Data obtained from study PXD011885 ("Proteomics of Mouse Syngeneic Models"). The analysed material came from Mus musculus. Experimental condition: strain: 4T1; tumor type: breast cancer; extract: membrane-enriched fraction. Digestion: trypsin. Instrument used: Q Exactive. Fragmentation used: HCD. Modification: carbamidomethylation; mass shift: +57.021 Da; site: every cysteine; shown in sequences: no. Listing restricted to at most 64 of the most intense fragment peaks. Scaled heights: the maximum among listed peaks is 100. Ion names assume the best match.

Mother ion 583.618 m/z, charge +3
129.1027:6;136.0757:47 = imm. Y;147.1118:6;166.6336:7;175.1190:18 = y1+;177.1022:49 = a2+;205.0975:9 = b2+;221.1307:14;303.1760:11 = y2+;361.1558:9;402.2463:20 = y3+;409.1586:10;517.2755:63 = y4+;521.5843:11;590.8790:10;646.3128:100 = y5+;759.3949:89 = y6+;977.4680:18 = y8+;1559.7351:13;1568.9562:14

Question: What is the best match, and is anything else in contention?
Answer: {"GFGYVTFSMLEDVQR": 0.99}

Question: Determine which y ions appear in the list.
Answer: y1, y2, y3, y4, y5, y6 and y8.

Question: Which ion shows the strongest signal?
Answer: For m/z 646.3128, the assignment is y5+: the last 5 residues (EDVQR), charge 1+.

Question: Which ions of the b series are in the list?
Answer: b2.

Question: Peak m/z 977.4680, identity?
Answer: It is y8+ at m/z 977.4680: the last 8 residues (SMLEDVQR), charge 1+.